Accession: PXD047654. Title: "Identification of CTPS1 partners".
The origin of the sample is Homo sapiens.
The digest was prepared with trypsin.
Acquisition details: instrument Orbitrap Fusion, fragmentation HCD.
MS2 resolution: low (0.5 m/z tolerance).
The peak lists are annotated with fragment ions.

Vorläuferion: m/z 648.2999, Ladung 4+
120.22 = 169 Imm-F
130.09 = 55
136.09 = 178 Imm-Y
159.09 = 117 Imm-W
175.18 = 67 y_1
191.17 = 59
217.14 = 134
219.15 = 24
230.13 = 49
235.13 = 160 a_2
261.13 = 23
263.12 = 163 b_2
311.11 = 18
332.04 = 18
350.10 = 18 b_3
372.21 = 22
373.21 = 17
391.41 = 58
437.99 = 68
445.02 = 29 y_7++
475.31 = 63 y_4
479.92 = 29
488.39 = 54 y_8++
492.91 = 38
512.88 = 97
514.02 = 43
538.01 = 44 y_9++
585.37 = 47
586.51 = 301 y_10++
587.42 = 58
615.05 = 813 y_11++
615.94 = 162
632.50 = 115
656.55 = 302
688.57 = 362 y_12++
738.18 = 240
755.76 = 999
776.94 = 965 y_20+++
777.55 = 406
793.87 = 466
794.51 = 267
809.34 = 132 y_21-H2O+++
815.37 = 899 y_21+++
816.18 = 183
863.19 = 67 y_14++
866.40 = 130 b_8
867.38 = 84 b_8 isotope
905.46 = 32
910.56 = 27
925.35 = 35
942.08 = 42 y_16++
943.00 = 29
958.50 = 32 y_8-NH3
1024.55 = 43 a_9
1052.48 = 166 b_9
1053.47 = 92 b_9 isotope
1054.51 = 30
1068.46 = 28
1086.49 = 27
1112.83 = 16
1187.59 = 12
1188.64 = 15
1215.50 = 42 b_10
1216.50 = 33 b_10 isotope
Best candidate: FDSSDRSAWYM[Oxidation]GPVSRQEAQTR, almost certain
Modified residues: oxidation on M11
Elemental formula: C109H164N34O38S
Intensity explained: 55%
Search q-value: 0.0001
Protein's organism: Homo sapiens
Residues whose order the peaks leave open: S4-R6, S7-A8, R16-E18, A19-T21